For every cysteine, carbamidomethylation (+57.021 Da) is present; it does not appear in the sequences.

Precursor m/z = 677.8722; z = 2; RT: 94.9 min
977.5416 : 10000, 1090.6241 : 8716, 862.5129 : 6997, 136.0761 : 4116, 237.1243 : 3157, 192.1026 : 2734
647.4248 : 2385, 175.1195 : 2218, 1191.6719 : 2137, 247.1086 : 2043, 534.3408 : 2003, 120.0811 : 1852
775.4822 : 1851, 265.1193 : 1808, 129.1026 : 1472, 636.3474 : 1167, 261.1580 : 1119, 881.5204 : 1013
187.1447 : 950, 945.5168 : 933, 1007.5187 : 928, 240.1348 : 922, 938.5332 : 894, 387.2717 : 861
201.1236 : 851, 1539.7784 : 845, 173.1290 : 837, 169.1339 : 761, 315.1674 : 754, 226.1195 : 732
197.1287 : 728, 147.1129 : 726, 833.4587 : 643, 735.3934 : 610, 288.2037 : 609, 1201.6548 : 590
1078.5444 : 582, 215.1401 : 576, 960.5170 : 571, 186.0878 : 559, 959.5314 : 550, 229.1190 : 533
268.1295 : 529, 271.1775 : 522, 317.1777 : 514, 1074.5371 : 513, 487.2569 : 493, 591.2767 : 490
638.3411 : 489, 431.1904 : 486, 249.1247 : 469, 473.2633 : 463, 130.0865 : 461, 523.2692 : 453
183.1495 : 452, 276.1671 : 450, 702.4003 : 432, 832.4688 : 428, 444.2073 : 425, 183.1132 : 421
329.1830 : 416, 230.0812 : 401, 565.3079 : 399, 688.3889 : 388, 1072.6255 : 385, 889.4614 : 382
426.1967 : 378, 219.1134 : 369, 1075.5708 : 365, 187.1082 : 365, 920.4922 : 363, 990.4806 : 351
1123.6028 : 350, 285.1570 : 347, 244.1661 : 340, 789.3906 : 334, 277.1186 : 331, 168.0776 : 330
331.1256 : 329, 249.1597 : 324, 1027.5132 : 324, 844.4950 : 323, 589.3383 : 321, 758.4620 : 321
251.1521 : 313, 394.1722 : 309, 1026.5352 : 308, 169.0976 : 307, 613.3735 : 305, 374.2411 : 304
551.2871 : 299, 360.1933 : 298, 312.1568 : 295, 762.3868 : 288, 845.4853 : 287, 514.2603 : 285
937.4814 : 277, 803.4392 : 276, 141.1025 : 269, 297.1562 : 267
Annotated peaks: 175.12 = y1 +R, 288.20 = y2 +L, 387.27 = y3 +V, 534.34 = y4 +F, 647.42 = y5 +L, 775.48 = y6 +Q, 862.51 = y7 +S, 977.54 = y8 +D, 1090.62 = y9 +L, 1191.67 = y10 +T, 265.12 = b2 +YT, 271.18 = y2-NH3, 758.46 = y6-NH3, 844.50 = y7-H2O, 845.49 = y7-NH3, 959.53 = y8-H2O, 960.52 = y8-NH3, 1072.63 = y9-H2O, 247.11 = b2-H2O, 360.19 = b3-H2O, 237.12 = a2, 187.14 = TL-CO internal, 197.13 = TL-H2O internal, 201.12 = LD-CO internal, 215.14 = TL internal, 229.12 = LD internal, 261.16 = LF internal, 329.18 = SQL internal, 331.13 = DSQ internal, 444.21 = LDSQ internal, 120.08 = F immonium, 136.08 = Y immonium
Peptide call: YTLDSQLFVLR
Estimated probability: 0.99
Elemental formula: C63H99N15O18
Theoretical neutral mass: 1353.7293 Da
Error: +0.4 ppm
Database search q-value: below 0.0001

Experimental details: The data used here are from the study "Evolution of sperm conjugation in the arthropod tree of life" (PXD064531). Spermatostyles microdissected from seminal vesicles, sperm removed, solubilised in Laemmli buffer, separated by SDS-PAGE into 4 slices, in-gel trypsin digestion; nanoLC C18 90 min gradient on Orbitrap Fusion Lumos, data-dependent top-20 CID MS/MS. Sample conditions: organism: Cuerna striata; material: spermatostyles (pooled from several males); extract: SDS-PAGE gel slice, in-gel tryptic digest; fraction: gel slice 2. Peptides were generated by digestion with trypsin. Tandem mass spectra were obtained on Orbitrap Fusion Lumos.